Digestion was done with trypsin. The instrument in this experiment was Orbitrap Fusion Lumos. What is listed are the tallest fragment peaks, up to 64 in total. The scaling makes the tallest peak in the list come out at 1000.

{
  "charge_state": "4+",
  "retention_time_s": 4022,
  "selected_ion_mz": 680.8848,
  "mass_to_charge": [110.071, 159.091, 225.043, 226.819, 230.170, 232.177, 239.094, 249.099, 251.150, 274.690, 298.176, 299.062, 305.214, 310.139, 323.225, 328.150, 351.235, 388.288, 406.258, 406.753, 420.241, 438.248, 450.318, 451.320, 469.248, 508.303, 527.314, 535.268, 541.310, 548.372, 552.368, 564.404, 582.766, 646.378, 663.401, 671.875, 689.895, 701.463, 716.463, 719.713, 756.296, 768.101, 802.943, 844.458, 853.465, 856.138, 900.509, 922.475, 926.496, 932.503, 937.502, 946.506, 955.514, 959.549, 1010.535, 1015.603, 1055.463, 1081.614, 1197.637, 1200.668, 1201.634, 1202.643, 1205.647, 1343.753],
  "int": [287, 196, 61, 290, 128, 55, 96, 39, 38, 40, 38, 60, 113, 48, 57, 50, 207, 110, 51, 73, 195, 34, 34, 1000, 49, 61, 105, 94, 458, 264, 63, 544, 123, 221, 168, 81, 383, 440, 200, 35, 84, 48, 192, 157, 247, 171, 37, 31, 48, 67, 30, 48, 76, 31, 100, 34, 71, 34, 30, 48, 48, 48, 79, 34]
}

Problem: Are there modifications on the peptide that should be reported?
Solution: Yes, it is modified: a TMTpro tag on the N-terminus, deamidation on N1, a TMTpro tag on K4 and a TMTpro tag on K15.

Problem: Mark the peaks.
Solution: y1 at 451.320, y2 at 564.404, y3 at 701.463, y3^2 at 351.235, y5 at 1015.603, y5^2 at 508.303, y8^2 at 671.875, b1 at 420.241, b2 at 535.268, b4 at 1081.614, b4^2 at 541.310, b6^2 at 646.378, b7^2 at 689.895, b9^2 at 802.943, b10^2 at 853.465, b11^2 at 946.506, b12^2 at 1010.535, b13^3 at 719.713, y4-NH3^2 at 406.753, b10-H2O^2 at 844.458, b11-H2O^2 at 937.502, internal HL at 251.150, internal PLS at 298.176, internal PET-H2O at 310.139, internal PET at 328.150, imm H at 110.071, imm W at 159.091, cleaved tag at 305.214

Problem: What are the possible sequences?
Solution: [TMTpro]-N[Deamidated]DNK[TMTpro]PLSPETWQHLK[TMTpro]
Probability correct: 0.99
Could also be: none